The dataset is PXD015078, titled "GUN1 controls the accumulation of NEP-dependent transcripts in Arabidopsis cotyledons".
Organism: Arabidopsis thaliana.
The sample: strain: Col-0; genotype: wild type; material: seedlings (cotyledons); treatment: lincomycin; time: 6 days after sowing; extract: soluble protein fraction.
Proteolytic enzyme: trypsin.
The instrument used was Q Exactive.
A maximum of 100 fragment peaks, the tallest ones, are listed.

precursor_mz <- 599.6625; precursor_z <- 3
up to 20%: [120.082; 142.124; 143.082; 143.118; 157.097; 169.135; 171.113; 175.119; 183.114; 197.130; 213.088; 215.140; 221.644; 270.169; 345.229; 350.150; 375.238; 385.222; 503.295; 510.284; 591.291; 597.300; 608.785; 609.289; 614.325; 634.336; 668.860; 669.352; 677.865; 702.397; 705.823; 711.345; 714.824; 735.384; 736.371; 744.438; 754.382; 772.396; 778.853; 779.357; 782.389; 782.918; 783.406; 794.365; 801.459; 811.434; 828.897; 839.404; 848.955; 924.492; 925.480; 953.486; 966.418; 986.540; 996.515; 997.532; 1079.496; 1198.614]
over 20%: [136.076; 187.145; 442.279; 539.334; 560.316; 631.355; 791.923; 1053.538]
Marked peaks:
175.12 → y1
375.24 → y3
503.30 → y4
560.32 → y5
631.36 → y6
744.44 → y7
801.46 → y8
986.54 → y11
1198.61 → y13
677.87 → y14++
735.38 → y15++
791.92 → y16++
215.14 → b2
811.43 → b7
925.48 → b9
996.52 → b10
1053.54 → b11
614.33 → y6-NH3
668.86 → y14-H2O++
669.35 → y14-NH3++
782.92 → y16-H2O++
783.41 → y16-NH3++
197.13 → b2-H2O
187.15 → a2
143.12 → internal-GL-CO
171.11 → internal-GL
213.09 → internal-PD
385.22 → internal-LDR
Sequence: TILDRPDGGAGLAGQTVR
Match probability: 99%
Modified residues: none
Molecular formula: C75H129N25O26
Cleavages seen: 13 of 17
Precursor neutral mass: 1795.966 Da
Order not fixed by the main ion series: T1-I2, P6-D7, T16-V17